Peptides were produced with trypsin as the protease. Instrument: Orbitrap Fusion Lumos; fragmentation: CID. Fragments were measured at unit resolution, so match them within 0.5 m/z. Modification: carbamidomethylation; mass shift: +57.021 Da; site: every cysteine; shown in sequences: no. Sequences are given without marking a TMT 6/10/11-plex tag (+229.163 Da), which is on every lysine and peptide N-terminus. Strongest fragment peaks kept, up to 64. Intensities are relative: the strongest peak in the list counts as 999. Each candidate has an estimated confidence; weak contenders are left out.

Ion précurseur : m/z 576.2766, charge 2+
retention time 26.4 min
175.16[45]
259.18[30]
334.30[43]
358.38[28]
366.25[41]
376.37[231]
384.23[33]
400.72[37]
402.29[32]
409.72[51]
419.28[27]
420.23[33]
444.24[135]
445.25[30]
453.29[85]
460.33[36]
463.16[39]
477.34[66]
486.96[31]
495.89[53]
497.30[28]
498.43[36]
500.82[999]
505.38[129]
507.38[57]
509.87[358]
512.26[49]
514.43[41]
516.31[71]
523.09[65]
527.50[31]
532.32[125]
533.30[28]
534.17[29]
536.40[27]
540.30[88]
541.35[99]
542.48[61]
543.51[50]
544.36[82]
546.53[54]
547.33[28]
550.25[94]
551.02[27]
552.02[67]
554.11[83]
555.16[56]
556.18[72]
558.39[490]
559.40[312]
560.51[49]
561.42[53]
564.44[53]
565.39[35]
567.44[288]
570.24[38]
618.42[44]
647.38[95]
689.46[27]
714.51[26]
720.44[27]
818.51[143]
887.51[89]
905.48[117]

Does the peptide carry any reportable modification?
Yes: oxidation on M2.

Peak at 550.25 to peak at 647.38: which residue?
The gap amounts to 97.13; the matching residue is proline (P) at residue mass 97.05.

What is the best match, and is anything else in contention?
QM[Oxidation]PSESLD (secure, 99%)

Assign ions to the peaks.
567.44 [prec-H2O++] | 818.51 [b5+] | 505.38 [b2+] | 532.32 [y5-H2O+] | 905.48 [b6+] | 647.38 [y6+] | 550.25 [y5+] | 887.51 [b6-H2O+] | 477.34 [a2+] | 334.30 [y3+] | 533.30 [y5-H2O+ isotope] | 358.38 [b1+] | 689.46 [b4+]

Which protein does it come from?
BRISC complex subunit Abraxas 2 (ABRAXAS2, Q15018), residues 269 to 276.